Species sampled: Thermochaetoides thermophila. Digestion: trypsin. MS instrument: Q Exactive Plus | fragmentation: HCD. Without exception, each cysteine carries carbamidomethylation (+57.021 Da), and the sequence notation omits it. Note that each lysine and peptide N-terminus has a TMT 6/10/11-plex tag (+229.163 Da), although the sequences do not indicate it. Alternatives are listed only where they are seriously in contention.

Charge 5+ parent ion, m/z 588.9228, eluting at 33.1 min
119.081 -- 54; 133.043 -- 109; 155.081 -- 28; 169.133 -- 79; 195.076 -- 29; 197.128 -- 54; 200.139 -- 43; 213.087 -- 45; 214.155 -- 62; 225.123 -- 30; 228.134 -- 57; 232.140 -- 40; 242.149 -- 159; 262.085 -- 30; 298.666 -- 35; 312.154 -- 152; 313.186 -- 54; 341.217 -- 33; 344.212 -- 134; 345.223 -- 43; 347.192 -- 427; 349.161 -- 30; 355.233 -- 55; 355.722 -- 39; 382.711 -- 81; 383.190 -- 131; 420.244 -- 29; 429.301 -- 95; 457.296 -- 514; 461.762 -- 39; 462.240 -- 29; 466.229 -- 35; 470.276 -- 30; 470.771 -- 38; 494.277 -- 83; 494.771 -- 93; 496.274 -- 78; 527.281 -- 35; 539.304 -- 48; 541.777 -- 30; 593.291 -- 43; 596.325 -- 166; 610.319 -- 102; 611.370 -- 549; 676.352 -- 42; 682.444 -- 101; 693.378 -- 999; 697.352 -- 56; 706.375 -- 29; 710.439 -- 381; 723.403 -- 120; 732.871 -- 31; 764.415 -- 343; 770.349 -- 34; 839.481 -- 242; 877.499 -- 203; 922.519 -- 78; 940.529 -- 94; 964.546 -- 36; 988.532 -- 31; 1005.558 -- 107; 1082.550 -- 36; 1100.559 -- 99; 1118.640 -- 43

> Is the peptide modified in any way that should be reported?
Modifications to report: none.

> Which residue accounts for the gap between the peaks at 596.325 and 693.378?
The difference is 97.053, which corresponds to proline (P), residue mass 97.053.

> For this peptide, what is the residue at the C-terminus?
It is arginine (R).

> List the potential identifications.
{"NIPGVETCPVDALNLLQLAPGGHLGR": "99%"}

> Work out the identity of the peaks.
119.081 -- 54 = ?; 133.043 -- 109 = immonium C(cam); 155.081 -- 28 = PG internal; 169.133 -- 79 = PV-CO internal; 195.076 -- 29 = ?; 197.128 -- 54 = PV internal; 200.139 -- 43 = LN-CO internal; 213.087 -- 45 = ?; 214.155 -- 62 = LQ-CO internal; 225.123 -- 30 = ?; 228.134 -- 57 = LN internal; 232.140 -- 40 = y2; 242.149 -- 159 = LQ internal; 262.085 -- 30 = TC internal; 298.666 -- 35 = y6²⁺; 312.154 -- 152 = PVD internal; 313.186 -- 54 = QLA internal; 341.217 -- 33 = LNL internal; 344.212 -- 134 = b1; 345.223 -- 43 = y3; 347.192 -- 427 = y7²⁺; 349.161 -- 30 = PGGH internal; 355.233 -- 55 = LLQ internal; 355.722 -- 39 = ?; 382.711 -- 81 = y8²⁺; 383.190 -- 131 = PGVE internal; 420.244 -- 29 = ?; 429.301 -- 95 = a2; 457.296 -- 514 = b2; 461.762 -- 39 = ?; 462.240 -- 29 = ?; 466.229 -- 35 = ?; 470.276 -- 30 = ?; 470.771 -- 38 = ?; 494.277 -- 83 = ?; 494.771 -- 93 = y10-NH3²⁺; 496.274 -- 78 = PVDAL internal; 527.281 -- 35 = ?; 539.304 -- 48 = y5; 541.777 -- 30 = ?; 593.291 -- 43 = ?; 596.325 -- 166 = y6; 610.319 -- 102 = PVDALN internal; 611.370 -- 549 = b4; 676.352 -- 42 = y7-NH3; 682.444 -- 101 = a5; 693.378 -- 999 = y7; 697.352 -- 56 = ?; 706.375 -- 29 = ?; 710.439 -- 381 = b5; 723.403 -- 120 = ?; 732.871 -- 31 = ?; 764.415 -- 343 = y8; 770.349 -- 34 = ?; 839.481 -- 242 = b6; 877.499 -- 203 = y9; 922.519 -- 78 = b7-H2O; 940.529 -- 94 = b7; 964.546 -- 36 = ?; 988.532 -- 31 = y10-NH3; 1005.558 -- 107 = y10; 1082.550 -- 36 = b8-H2O; 1100.559 -- 99 = b8; 1118.640 -- 43 = y11

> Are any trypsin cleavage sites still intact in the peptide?
No missed cleavages.

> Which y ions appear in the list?
y2, y3, y5, y6, y7, y8, y9, y10 and y11.